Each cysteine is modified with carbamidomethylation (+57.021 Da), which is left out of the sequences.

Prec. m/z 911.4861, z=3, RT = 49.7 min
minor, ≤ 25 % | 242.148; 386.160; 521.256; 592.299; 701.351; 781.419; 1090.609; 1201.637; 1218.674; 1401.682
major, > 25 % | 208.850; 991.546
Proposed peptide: STGGTKPATLETGAEIQVPLFLSTGEK [low]
Observed mass: 2731.436 Da
Interpreted peaks:
* 991.546 = y9
* 1090.609 = y10
* 592.299 = b13-H2O(2+)
* 1218.674 = y11
* 1201.637 = y11-NH3
* 781.419 = y7
* 1401.682 = b15
* 521.256 = y5
* 701.351 = b15(2+)
* 386.160 = b5-H2O
* 242.148 = int(IQ)

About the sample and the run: Species of origin: Amycolatopsis mediterranei S699. The sample: material: cells. Proteins were cut into peptides with trypsin. Spectra from Q Exactive.